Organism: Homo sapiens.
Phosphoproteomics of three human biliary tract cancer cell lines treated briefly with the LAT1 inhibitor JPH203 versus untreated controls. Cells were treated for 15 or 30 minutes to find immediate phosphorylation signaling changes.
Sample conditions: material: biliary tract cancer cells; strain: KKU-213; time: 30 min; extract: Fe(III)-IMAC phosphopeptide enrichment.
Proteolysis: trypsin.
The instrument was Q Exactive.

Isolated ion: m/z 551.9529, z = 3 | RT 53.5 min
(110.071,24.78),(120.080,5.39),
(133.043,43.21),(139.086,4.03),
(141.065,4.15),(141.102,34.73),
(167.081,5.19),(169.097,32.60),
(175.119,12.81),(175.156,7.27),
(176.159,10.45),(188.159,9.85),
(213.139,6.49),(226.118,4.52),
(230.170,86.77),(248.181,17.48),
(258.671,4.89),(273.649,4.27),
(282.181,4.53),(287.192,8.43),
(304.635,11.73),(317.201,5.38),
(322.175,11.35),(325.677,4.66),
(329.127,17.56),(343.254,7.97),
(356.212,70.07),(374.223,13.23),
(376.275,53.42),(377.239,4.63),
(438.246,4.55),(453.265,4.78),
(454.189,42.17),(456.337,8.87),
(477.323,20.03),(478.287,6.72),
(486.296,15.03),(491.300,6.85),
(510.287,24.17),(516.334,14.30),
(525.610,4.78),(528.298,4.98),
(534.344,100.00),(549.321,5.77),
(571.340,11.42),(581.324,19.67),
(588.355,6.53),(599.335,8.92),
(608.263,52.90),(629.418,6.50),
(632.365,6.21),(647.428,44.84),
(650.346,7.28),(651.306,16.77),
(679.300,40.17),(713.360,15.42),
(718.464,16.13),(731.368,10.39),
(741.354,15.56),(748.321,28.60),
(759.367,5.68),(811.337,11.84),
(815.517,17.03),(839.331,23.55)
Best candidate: [TMT6plex]-GS[Phospho]PGAC[Carbamidomethyl]PALGTK[TMT6plex] (almost certain, 99%)
Chemical formula: C62[13C]8H119N16[15N]2O23PS
Calculated monoisotopic mass: 1652.8363 Da
Precursor error: +0.4 ppm
From protein: Reticulon-3 (RTN3, O95197)
Residues: 29-40
Organism: Homo sapiens
Observed mass: 1652.837 Da
Annotation:
376.275 y1+
477.323 y2+
534.344 y3+
647.428 y4+
718.464 y5+
815.517 y6+
287.192 b1+
454.189 b2+
608.263 b4+
679.300 b5+
839.331 b6+
516.334 y3-H2O+
258.671 y3-H2O++
629.418 y4-H2O+
356.212 b2-H3PO4+
453.265 b3-H3PO4+
510.287 b4-H3PO4+
581.324 b5-H3PO4+
741.354 b6-H3PO4+
651.306 a5+
811.337 a6+
141.102 internal PA-CO
169.097 internal PA
226.118 internal PGA
282.181 internal PAL
329.127 internal AC[Carbamidomethyl]P
133.043 immonium C(cam)
230.170 cleaved tag